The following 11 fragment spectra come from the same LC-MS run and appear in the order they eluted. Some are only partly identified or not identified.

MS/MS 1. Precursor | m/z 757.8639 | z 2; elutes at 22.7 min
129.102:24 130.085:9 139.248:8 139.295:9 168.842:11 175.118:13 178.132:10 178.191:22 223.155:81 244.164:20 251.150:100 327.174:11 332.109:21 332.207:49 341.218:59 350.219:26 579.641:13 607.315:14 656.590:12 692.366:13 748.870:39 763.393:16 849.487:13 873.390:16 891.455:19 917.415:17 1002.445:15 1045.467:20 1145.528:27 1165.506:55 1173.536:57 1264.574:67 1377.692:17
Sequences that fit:
* HLVYESD[Dehydrated]QNKDGK, 0.15
* HLVYESDQNKD[Dehydrated]GK, 0.15
* HLVYES[Dehydrated]DQNKDGK, 0.10
* something unlisted, 0.60
Fragment annotation (best match):
129.10: y1-H2O
130.09: y1-NH3
223.16: a2
251.15: b2
332.21: b3-H2O
350.22: b3
748.87: precursor-H2O 2+
873.39: y8
1002.45: y9
1165.51: y10
1264.57: y11

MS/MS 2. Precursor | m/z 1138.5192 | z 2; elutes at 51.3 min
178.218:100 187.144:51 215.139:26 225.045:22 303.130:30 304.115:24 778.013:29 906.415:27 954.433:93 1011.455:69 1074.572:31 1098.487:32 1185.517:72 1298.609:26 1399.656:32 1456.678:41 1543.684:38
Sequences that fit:
* TLSQSSESGTLSSGPPGHTMEVS, 0.90
Chemical formula: C92H150N26O39S; Calculated mass: 2275.0274 Da; Termini: one end was not made by the enzyme; Order not shown by the fragments: T1-L2, S3-E7, P15-T19, M20-S23
Fragment annotation:
187.14: a2
215.14: b2
303.13: int(SQS)
304.12: int(SSE)
906.42: b19 2+
954.43: y9
1011.46: y10
1098.49: y11
1185.52: y12
1298.61: y13
1399.66: y14
1456.68: y15
1543.68: y16

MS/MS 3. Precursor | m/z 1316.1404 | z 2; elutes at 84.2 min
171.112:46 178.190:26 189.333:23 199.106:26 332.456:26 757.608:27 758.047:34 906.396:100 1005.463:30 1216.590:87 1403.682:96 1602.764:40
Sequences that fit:
* TPPPSYNSALAQPVTTVPSMGETER picked at isotope +1, 0.60
* something unlisted, 0.40
Fragment annotation:
171.11: a2
199.11: b2
906.40: y8
1005.46: y9
1216.59: y23 2+
1403.68: y13
1602.76: y15

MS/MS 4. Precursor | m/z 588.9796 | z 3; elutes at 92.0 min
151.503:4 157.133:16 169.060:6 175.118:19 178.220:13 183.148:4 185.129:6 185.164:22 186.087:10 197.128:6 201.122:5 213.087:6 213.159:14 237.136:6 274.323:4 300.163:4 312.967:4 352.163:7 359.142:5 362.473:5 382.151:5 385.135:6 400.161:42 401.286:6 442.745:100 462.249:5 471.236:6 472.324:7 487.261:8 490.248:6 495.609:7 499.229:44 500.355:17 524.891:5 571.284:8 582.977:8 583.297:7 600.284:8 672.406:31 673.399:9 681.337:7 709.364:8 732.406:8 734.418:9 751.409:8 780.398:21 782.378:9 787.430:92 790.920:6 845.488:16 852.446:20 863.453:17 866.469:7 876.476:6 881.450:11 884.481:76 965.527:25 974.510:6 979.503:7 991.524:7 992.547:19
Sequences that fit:
* FDHVPLATPN[Deamidated]GDVLIR, 0.40
* something unlisted, 0.60
Fragment annotation:
157.13: int(LA-CO)
175.12: y1
185.13: int(LA)
185.16: int(VL-CO)
197.13: int(VP)
213.09: int(PN[Deamidated])
213.16: int(VL)
237.14: int(HV)
352.16: int(DHV)
382.15: b3-H2O
385.14: int(PN[Deamidated]GD)
400.16: b3
401.29: y3
442.75: y8 2+
471.24: a4
499.23: b4
500.36: y4
582.98: precursor-H2O 3+
672.41: y6
709.36: b6
780.40: b7
787.43: y7
866.47: y8-H2O
881.45: b8
884.48: y8

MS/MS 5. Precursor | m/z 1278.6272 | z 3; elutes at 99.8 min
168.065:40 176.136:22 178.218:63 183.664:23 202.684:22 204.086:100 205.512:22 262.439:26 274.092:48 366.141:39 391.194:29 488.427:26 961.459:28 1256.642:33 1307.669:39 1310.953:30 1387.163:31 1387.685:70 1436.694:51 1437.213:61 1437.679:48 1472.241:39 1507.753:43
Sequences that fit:
* VYQEEGLAAVC[Carbamidomethyl]TPALRPPSPGPVLSQAPEDEGGSPEK picked at isotope +1, 0.60
* something unlisted, 0.40
Fragment annotation:
391.19: b3
961.46: b9
1256.64: y25 2+
1387.16: y27 2+
1436.69: y28 2+
1472.24: y29 2+
1507.75: y30 2+

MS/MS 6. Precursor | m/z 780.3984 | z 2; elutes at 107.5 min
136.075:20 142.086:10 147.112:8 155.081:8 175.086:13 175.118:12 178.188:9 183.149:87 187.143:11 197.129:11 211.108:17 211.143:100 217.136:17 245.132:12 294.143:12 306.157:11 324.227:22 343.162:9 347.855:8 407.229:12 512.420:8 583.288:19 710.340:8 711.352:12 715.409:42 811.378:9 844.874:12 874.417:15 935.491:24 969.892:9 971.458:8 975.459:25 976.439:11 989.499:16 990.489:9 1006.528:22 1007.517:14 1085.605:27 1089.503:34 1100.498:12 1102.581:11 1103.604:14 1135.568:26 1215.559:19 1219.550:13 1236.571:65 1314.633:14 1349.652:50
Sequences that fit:
* PLIFNTYQC[Carbamidomethyl]YLK, 0.99
Chemical formula: C74H110N16O19S; Calculated mass: 1558.7854 Da; Order not shown by the fragments: P1-L2, C9-L11
Fragment annotation:
136.08: imm(Y)
147.11: y1
183.15: a2
211.14: b2
324.23: b3
583.29: y4
711.35: y5
874.42: y6
975.46: y7
1089.50: y8
1219.55: y9-NH3
1236.57: y9
1349.65: y10

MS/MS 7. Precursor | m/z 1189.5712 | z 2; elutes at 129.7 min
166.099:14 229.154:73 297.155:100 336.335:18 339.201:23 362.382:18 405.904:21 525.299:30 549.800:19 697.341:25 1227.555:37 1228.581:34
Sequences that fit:
* IPEDEIWQSEPESVDVPAQPI, 0.60
* something unlisted, 0.40
Fragment annotation:
229.15: y2
297.16: int(PAQ)
339.20: y3-H2O
525.30: y5
697.34: b6
1227.56: b10

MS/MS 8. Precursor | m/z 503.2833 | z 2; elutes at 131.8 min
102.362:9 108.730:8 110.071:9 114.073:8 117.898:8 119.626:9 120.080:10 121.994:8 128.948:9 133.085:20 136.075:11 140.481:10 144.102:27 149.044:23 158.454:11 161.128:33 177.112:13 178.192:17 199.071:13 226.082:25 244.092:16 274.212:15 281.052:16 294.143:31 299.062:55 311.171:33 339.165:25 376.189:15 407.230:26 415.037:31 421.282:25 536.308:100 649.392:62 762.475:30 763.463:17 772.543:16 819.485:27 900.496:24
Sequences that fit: unidentified

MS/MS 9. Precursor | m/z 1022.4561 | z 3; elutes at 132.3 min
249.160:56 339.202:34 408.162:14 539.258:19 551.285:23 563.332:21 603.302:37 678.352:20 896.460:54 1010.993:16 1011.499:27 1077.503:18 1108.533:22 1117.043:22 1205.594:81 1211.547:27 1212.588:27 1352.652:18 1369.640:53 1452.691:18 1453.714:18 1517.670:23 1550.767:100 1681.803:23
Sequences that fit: unknown

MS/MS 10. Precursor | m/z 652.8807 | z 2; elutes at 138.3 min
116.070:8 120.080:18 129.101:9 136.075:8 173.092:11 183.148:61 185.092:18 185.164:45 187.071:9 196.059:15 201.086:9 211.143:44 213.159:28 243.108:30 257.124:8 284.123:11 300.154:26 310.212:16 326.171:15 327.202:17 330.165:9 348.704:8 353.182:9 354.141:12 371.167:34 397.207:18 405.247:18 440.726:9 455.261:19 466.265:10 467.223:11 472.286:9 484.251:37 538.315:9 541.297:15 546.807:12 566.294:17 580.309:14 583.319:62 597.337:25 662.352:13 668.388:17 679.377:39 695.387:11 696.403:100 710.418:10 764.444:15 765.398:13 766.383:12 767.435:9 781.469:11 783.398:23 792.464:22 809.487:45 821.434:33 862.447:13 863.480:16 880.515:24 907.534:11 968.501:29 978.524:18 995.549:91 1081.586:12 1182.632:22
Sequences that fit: no reliable match

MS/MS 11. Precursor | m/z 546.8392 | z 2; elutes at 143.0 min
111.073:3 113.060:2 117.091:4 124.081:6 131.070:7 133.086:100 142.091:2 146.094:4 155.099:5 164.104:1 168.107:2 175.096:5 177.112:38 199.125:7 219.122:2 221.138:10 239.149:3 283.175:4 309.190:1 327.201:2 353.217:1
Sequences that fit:
* KAKISAVAFR picked at isotope +2, 0.50
* something unlisted, 0.50
Fragment annotation: no ion series assigned

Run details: The biological material was derived from Homo sapiens. The sample: material: retinal pigment epithelium, organelle-enriched fraction; clinical group: no AMD (Minnesota Grading System stage 1). Cleavage enzyme: trypsin. Instrument for these spectra: Orbitrap Fusion Lumos.